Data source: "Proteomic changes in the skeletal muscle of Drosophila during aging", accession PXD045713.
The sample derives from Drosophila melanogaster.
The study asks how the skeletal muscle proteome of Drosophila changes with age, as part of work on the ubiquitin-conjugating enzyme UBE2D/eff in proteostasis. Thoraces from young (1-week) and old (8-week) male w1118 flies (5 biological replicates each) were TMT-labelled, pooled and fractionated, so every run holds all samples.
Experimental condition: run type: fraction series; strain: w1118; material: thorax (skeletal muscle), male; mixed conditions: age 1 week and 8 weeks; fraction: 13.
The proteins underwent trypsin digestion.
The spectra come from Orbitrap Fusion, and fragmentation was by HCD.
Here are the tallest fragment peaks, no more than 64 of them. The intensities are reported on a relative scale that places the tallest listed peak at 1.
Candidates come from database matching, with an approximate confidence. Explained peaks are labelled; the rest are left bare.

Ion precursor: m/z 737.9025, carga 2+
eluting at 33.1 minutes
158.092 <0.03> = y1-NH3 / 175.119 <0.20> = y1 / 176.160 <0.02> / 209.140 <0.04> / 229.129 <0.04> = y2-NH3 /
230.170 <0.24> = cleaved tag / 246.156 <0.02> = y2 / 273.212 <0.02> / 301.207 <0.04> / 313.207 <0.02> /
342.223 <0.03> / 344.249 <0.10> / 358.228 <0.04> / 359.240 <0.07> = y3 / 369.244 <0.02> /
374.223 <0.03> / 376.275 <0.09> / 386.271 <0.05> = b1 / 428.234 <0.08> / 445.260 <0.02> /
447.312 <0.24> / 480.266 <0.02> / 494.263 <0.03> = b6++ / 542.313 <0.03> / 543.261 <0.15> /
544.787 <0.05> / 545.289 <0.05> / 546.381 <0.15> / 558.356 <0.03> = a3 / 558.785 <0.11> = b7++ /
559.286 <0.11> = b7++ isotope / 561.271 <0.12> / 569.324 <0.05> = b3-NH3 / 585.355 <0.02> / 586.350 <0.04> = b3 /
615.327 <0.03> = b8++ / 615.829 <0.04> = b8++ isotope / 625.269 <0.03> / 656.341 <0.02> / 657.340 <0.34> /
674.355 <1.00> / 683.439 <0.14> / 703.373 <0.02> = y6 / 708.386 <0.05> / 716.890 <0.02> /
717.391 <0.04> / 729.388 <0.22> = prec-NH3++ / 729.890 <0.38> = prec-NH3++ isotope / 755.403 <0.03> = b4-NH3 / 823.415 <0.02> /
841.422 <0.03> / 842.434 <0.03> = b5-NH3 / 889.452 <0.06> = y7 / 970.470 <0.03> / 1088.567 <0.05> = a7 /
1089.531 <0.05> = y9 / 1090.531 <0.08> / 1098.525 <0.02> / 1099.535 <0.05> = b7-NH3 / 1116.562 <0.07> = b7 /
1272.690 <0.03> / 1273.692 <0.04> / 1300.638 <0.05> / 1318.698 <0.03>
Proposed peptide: [+229.1629]-RAEWSQELAR, 99%
Elemental formula: C61[13C]4H104N19[15N]O19; Calculated mass: 1473.7891 Da; Precursor mass error: +0.9 ppm; Precursor neutral mass: 1473.790 Da; Order not shown by the fragments: A2-E3, S5-Q6